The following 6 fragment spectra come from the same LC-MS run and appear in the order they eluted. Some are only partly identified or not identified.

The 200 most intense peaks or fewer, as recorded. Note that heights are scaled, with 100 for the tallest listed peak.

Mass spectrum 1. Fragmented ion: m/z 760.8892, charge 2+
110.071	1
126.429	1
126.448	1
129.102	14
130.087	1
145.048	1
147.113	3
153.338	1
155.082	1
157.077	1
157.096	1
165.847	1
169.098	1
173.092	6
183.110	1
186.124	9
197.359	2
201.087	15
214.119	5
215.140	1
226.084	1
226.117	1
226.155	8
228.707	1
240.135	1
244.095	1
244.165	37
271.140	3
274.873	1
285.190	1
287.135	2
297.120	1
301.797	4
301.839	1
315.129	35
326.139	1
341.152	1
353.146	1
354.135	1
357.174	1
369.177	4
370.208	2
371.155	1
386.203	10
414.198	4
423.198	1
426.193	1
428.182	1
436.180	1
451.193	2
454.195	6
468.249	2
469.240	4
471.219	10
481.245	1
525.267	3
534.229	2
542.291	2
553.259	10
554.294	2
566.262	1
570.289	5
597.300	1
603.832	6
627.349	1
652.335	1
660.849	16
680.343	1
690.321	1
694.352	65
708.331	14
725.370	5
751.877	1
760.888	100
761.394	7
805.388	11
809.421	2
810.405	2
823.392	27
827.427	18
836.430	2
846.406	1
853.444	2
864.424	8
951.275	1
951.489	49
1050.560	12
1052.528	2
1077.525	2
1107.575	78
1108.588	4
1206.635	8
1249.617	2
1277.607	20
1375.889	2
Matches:
1. AENVGVKEPQN(-nh3)GAPK - favoured
Peak assignments:
mz,ion
147.11,y1
244.17,y2
469.24,y5
597.30,y6
694.35,y7
823.39,y8
951.49,y9
1050.56,y10
1107.58,y11
554.29,y11²⁺
1206.64,y12
603.83,y12²⁺
660.85,y13²⁺
725.37,y14²⁺
201.09,b2
315.13,b3
414.20,b4
471.22,b5
570.29,b6
827.43,b8
1052.53,b10
1277.61,b13
129.10,y1-H2O
130.09,y1-NH3
226.16,y2-H2O
805.39,y8-H2O
652.34,y13-NH3²⁺
297.12,b3-H2O
454.20,b5-NH3
553.26,b6-NH3
809.42,b8-H2O
810.41,b8-NH3
173.09,a2
287.14,a3
386.20,a4
542.29,a6
1249.62,a13
751.88,parent-H2O²⁺
760.89,parent²⁺
157.10,internal-VG
169.10,internal-AP
186.12,internal-NV-CO
214.12,internal-NV
226.08,internal-QN(-nh3)
226.12,internal-PQ
244.10,internal-EN
271.14,internal-NVG
285.19,internal-GVK
370.21,internal-NVGV
451.19,internal-PQN(-nh3)GA
761.39,parent²⁺ iso1
1108.59,y11 iso1

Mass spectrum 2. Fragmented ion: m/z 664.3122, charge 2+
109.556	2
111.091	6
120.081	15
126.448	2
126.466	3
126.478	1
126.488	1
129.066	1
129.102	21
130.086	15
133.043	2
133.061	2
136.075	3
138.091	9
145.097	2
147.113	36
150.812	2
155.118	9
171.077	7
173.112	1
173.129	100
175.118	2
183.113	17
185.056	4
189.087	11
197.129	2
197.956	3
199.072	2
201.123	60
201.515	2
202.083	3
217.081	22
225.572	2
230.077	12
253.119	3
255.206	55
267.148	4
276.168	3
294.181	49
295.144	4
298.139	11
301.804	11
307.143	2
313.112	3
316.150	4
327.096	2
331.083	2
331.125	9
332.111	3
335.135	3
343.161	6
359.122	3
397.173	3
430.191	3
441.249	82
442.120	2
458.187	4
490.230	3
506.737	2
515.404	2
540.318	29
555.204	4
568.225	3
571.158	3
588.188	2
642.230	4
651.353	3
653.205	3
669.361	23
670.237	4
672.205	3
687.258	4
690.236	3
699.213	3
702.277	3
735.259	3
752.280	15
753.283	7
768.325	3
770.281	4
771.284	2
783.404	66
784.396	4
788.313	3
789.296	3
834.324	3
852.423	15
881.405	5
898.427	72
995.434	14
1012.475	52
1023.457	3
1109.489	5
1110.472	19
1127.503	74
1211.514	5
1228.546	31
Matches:
1. VTDNN(deam)NEVFFK - probable
2. VTDNNN(deam)EVFFK - outside chance
Order not shown by the fragments: none
Peak assignments for the leading candidate:
mz,ion
147.11,y1
294.18,y2
441.25,y3
540.32,y4
669.36,y5
783.40,y6
898.43,y7
1012.48,y8
506.74,y8²⁺
1127.50,y9
1228.55,y10
201.12,b2
316.15,b3
430.19,b4
788.31,b7
129.10,y1-H2O
130.09,y1-NH3
276.17,y2-H2O
651.35,y5-H2O
881.41,y7-NH3
1109.49,y9-H2O
1110.47,y9-NH3
1211.51,y10-NH3
183.11,b2-H2O
298.14,b3-H2O
642.23,b6-NH3
173.13,a2
189.09,internal-TD-CO
199.07,internal-TD-H2O
202.08,internal-DN-CO
217.08,internal-TD
230.08,internal-DN
267.15,internal-FF-CO
295.14,internal-FF
313.11,internal-TDN-H2O
331.13,internal-TDN
343.16,internal-NEV
359.12,internal-N(deam)NE
458.19,internal-N(deam)NEV
490.23,internal-NEVF
120.08,Imm-F

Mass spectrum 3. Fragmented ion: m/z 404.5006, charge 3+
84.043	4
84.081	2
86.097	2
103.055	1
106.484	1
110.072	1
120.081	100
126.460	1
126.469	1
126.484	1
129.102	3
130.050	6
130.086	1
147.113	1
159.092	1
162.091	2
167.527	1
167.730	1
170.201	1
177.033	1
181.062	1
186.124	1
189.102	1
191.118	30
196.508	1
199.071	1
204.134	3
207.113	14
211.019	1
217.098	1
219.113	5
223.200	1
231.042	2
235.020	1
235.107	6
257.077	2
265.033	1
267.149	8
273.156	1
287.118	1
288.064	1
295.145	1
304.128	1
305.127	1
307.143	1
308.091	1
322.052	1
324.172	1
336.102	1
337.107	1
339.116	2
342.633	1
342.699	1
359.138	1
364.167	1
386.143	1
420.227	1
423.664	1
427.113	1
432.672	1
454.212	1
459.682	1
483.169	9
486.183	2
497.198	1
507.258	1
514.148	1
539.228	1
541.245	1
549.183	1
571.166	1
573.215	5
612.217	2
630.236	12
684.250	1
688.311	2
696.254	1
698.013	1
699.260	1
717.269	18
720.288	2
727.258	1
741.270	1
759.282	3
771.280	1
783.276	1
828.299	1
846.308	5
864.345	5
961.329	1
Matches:
1. AFFSFC(gsh)GK - favoured
Peak assignments:
mz,ion
147.11,y1
204.13,y2
612.22,y3
759.28,y4
846.31,y5
423.66,y5²⁺
497.20,y6²⁺
219.11,b2
129.10,y1-H2O
130.09,y1-NH3
186.12,y2-H2O
741.27,y4-H2O
828.30,y5-H2O
191.12,a2
207.11,internal-FS-CO
217.10,internal-FS-H2O
235.11,internal-FS
267.15,internal-FF-CO
295.15,internal-FF
84.08,Imm-K-NH3
120.08,Imm-F

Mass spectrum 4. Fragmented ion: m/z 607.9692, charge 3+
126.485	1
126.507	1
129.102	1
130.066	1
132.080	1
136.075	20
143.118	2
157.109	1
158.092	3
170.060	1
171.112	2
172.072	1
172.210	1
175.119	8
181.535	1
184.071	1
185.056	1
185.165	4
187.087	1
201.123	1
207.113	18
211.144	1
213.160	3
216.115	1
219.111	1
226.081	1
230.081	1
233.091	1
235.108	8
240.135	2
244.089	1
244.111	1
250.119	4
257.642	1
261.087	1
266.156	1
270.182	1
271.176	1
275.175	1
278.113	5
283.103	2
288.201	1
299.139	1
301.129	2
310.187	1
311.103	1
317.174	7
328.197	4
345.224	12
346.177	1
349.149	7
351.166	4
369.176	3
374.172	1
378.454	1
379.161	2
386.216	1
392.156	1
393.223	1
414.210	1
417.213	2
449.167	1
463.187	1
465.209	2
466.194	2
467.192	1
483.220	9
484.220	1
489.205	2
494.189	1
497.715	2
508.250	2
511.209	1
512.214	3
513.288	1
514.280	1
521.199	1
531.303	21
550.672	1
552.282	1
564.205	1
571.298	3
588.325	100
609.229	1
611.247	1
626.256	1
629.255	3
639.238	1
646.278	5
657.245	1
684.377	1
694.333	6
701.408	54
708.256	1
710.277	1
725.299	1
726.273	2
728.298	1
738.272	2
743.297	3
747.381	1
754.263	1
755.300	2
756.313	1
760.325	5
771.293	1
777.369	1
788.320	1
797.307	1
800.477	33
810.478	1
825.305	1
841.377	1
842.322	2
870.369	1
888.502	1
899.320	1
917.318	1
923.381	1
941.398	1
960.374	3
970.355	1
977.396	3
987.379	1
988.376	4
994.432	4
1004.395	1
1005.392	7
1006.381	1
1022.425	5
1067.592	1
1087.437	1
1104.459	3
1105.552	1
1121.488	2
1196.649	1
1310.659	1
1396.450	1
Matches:
1. AYNYNED(-h2o)GIVLGWGLR - probable
Order not shown by the fragments: A1-Y2, D7-I9
Peak assignments:
mz,ion
175.12,y1
288.20,y2
345.22,y3
531.30,y4
266.16,y4²⁺
588.33,y5
701.41,y6
800.48,y7
1067.59,y10
1196.65,y11
235.11,b2
349.15,b3
512.21,b4
626.26,b5
755.30,b6
1022.43,b9
1121.49,b10
157.11,y1-H2O
158.09,y1-NH3
271.18,y2-NH3
328.20,y3-NH3
514.28,y4-NH3
257.64,y4-NH3²⁺
571.30,y5-NH3
684.38,y6-NH3
738.27,b6-NH3
1005.39,b9-NH3
1104.46,b10-NH3
207.11,a2
484.22,a4
994.43,a9
143.12,internal-GI-CO
171.11,internal-GI
185.17,internal-IV-CO
213.16,internal-IV
250.12,internal-YN-CO
270.18,internal-GIV
278.11,internal-YN
301.13,internal-GWG
392.16,internal-NYN
414.21,internal-LGWG
521.20,internal-NYNE
136.08,Imm-Y

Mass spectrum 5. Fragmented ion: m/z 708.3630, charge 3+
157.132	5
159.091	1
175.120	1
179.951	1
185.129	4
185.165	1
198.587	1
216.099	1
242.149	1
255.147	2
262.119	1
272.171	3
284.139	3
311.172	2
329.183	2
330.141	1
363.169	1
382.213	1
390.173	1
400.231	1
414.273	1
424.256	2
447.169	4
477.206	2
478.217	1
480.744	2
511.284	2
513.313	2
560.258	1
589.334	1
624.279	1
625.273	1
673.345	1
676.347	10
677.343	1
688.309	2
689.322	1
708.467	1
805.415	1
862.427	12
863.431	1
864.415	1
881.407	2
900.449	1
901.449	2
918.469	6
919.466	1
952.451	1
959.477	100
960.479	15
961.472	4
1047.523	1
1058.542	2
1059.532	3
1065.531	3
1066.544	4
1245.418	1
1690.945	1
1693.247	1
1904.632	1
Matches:
1. ALGSIFSQNFVPWM(diox)LQPR - probable
Order not shown by the fragments: A1-L2, I5-F6, S7-N9
Peak assignments:
mz,ion
175.12,y1
272.17,y2
400.23,y3
513.31,y4
676.35,y5
862.43,y6
959.48,y7
1058.54,y8
185.13,b2
242.15,b3
329.18,b4
589.33,b6
918.47,b9
1065.53,b10
255.15,y2-NH3
311.17,b4-H2O
424.26,b5-H2O
900.45,b9-H2O
901.45,b9-NH3
1047.52,b10-H2O
157.13,a2
216.10,internal-SQ
262.12,internal-NF
284.14,internal-PW
330.14,internal-SQN
363.17,internal-FSQ
447.17,internal-PWM(diox)
477.21,internal-FSQN
688.31,internal-PWM(diox)LQ
159.09,Imm-W
863.43,y6 iso1
919.47,b9 iso1
960.48,y7 iso1

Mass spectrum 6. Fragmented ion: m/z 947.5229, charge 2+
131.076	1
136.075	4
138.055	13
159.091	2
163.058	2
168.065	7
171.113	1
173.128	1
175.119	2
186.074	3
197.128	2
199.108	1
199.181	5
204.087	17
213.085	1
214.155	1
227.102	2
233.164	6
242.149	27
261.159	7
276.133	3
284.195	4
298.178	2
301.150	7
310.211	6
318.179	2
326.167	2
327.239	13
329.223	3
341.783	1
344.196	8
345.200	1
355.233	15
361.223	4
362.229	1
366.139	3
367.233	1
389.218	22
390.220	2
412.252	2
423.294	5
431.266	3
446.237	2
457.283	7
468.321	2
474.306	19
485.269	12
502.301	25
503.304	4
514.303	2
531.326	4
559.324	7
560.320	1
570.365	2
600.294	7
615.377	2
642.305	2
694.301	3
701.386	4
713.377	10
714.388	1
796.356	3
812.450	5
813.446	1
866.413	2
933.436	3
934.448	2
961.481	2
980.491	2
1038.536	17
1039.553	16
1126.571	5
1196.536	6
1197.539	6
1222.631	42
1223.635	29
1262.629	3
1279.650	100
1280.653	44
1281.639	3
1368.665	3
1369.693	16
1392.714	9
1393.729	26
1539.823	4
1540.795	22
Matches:
1. AGLIFIGPSPEVIDALGD(-h2o)K - probable
Order not shown by the fragments: A1-L3, P8-S9, P10-E11, A15-L16, G17-K19
Peak assignments:
mz,ion
301.15,y3
485.27,y5
600.29,y6
713.38,y7
812.45,y8
1038.54,y10
1222.63,y12
1279.65,y13
1392.71,y14
1539.82,y15
242.15,b3
355.23,b4
502.30,b5
615.38,b6
227.10,y2-NH3
1262.63,y13-NH3
214.16,a3
327.24,a4
474.31,a5
171.11,internal-GL
233.16,internal-IF-CO
261.16,internal-IF
284.20,internal-GLI
318.18,internal-FIG
326.17,internal-PEV
431.27,internal-GLIF
503.30,b5 iso1
813.45,y8 iso1
1223.64,y12 iso1
1280.65,y13 iso1

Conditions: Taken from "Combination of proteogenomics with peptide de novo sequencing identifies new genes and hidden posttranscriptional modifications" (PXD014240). Derived from Sordaria macrospora. Experimental condition: strain: R19027 (wild type); genotype: wild type; genome: PRJNA391581; material: mycelium; time: 7 days; medium: BMM liquid medium; method: trypsin digestion, pH 8. Proteolysis: trypsin.